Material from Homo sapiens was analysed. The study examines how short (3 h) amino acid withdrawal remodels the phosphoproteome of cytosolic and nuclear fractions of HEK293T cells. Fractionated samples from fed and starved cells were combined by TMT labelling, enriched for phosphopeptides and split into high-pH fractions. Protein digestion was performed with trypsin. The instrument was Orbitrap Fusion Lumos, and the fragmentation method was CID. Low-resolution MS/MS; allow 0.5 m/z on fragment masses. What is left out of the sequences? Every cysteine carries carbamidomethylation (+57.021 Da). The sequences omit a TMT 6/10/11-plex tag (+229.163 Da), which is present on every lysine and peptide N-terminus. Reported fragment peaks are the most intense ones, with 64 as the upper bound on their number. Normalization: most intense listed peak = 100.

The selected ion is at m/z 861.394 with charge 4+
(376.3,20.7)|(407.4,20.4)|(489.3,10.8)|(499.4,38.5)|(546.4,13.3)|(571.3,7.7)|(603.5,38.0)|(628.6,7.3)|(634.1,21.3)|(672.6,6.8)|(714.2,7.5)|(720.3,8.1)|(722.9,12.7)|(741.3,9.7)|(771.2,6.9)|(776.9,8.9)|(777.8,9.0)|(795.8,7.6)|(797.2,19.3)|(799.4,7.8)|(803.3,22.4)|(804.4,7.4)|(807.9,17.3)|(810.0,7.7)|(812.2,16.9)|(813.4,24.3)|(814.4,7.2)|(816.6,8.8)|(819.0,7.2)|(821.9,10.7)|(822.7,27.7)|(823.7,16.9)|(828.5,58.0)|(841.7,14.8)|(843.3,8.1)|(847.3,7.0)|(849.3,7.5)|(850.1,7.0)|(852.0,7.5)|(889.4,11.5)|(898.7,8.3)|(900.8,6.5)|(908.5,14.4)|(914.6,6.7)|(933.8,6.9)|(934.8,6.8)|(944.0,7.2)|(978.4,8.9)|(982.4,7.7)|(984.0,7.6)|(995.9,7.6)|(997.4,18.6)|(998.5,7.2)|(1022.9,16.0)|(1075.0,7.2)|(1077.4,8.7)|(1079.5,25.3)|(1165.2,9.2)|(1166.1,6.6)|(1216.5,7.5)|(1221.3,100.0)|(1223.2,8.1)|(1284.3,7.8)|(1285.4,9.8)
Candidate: M[Oxidation]QNNSS[Phospho]PSIS[Phospho]PNTSFTSDGSPSPLGGIK picked at isotope +1, 0.40; else M[Oxidation]QNNSSPS[Phospho]IS[Phospho]PNTSFTSDGSPSPLGGIK picked at isotope +1, 0.10; else M[Oxidation]QNNS[Phospho]SPSIS[Phospho]PNTSFTSDGSPSPLGGIK picked at isotope +1, 0.05; else M[Oxidation]QNNSS[Phospho]PS[Phospho]ISPNTSFTSDGSPSPLGGIK picked at isotope +1, 0.05
Measured neutral mass: 3441.547 Da (M+1 peak)
What each peak is under the best match: 376.3: y1; 489.3: y2; 546.4: y3; 603.5: y4; 813.4: y6; 407.4: y6²⁺; 997.4: y8; 499.4: y8²⁺; 571.3: y10²⁺; 672.6: y12²⁺; 722.9: y13²⁺; 995.9: y18²⁺; 1079.5: y19²⁺; 1284.3: b9; 1223.2: b20²⁺; 803.3: b5-NH3; 889.4: b6-H3PO4; 804.4: b5-NH3 M+1; 814.4: y6 M+1; 998.5: y8 M+1